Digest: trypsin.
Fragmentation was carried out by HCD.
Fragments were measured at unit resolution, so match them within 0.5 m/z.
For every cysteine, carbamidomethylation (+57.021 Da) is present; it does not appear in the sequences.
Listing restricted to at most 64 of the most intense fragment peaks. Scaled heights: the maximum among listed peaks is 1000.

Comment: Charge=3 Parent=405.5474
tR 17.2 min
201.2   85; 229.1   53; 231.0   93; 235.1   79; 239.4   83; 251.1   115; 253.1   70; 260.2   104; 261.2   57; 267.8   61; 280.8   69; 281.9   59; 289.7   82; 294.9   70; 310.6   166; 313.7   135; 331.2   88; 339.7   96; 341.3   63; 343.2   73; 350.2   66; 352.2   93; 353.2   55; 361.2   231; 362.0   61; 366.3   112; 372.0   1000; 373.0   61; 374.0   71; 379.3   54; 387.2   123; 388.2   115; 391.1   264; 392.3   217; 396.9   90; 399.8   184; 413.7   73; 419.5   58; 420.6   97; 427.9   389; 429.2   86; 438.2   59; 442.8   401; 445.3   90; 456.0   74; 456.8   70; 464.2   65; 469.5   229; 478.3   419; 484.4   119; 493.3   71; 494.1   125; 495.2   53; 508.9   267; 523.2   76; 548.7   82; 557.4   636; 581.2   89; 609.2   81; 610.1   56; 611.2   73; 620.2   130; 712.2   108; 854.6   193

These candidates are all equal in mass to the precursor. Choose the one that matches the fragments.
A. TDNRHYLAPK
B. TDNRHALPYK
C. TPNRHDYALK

The answer is C. Matched b and y ions per candidate: 4 for A, 5 for B and 12 for C.

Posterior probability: 0.99
Peak identities:
260.2	y2
331.2	y3
494.1	y4
609.2	y5
508.9	y8++
339.7	y8+++
557.4	y9++
372.0	y9+++
361.2	b6++
442.8	b7++
478.3	b8++
352.2	b6-H2O++
399.8	precursor-H2O+++
495.2	y4 isotope